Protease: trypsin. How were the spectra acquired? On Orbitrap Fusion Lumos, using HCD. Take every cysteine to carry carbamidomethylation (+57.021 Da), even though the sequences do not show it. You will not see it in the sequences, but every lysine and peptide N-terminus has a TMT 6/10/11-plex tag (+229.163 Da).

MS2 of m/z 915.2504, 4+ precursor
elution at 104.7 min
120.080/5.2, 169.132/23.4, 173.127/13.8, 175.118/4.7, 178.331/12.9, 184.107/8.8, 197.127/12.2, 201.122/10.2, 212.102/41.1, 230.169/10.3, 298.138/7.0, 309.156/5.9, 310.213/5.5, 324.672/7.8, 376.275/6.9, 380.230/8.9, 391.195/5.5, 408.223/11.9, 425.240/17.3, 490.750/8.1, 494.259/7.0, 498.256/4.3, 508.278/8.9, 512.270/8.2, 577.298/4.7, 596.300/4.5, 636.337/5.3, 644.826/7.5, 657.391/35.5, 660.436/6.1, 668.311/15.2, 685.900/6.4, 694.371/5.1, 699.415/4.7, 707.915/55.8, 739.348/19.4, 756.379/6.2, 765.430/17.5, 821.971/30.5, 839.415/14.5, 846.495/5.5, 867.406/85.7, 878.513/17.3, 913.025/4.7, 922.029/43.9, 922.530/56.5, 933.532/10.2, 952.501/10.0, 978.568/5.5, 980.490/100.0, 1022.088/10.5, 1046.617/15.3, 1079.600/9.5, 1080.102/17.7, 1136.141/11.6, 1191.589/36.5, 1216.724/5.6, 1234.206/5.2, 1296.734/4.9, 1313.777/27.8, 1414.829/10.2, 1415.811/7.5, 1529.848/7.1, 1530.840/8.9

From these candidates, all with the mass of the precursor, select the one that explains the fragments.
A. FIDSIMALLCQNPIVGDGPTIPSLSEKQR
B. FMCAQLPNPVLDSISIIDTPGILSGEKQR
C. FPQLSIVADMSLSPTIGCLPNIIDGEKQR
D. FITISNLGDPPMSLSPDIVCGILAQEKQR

B
Matching the b and y ions to the spectrum gives 2 for A, 26 for B, 3 for C and 3 for D.

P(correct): 0.99
Ions assigned:
- y1, 175.118
- y3, 660.436
- y5, 846.495
- y6, 933.532
- y7, 1046.617
- y9, 1216.724
- y10, 1313.777
- y10^2, 657.391
- y11, 1414.829
- y11^2, 707.915
- y12, 1529.848
- y12^2, 765.430
- y13^2, 821.971
- y14^2, 878.513
- y15^2, 922.029
- y16^2, 978.568
- y17^2, 1022.088
- y18^2, 1079.600
- y19^2, 1136.141
- y21^2, 1234.206
- b2, 508.278
- b3, 668.311
- b4, 739.348
- b5, 867.406
- b6, 980.490
- b8, 1191.589
- y15-H2O^2, 913.025
- a5, 839.415
- a6, 952.501
- int(PV-CO), 169.132
- int(SI-CO), 173.127
- int(PN-CO), 184.107
- int(PV), 197.127
- int(SI), 201.122
- int(PN), 212.102
- int(PNP), 309.156
- int(PVL), 310.213
- int(PNPV), 408.223
- int(PVLD), 425.240
- int(PVLDS), 512.270
- int(PNPVLD), 636.337
- F immonium, 120.080
- intact tag, 230.169
- y15^2 13C, 922.530
- y18^2 13C, 1080.102
- y12 13C, 1530.840